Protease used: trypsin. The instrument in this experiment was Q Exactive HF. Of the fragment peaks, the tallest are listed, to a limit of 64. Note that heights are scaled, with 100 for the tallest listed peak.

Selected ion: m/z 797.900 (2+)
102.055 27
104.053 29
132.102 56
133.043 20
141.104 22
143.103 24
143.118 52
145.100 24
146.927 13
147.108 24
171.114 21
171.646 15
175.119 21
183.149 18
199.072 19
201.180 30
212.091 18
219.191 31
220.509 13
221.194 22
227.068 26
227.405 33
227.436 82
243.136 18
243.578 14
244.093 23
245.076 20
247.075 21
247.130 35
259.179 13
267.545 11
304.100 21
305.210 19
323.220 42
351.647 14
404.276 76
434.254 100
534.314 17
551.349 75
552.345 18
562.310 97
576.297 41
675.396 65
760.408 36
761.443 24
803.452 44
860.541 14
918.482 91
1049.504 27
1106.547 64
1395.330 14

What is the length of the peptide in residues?
It contains 11 residues.

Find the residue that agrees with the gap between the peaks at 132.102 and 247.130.
The distance between the peaks is 115.028, which fits the residue mass of aspartate (D), 115.027.

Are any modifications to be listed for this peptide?
Yes. Modification list: an iTRAQ 8-plex tag on the N-terminus.

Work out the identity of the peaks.
m/z 132.102: y1 +L
m/z 247.130: y2 +D
m/z 434.254: b1 +(+304.21)-E
m/z 562.310: b2 +Q
m/z 675.396: b3 +L
m/z 803.452: b4 +Q
m/z 918.482: b5 +D
m/z 1049.504: b6 +M
m/z 1106.547: b7 +G
m/z 534.314: a2
m/z 102.055: immonium E
m/z 104.053: immonium M
m/z 305.210: whole tag

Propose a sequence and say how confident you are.
(+304.21)-EQLQDMGLEDL
Estimated probability: 0.99
Alternative assignments: none

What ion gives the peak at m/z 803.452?
m/z 803.452 represents b4, namely the first 4 residues (EQLQ), charge 1+.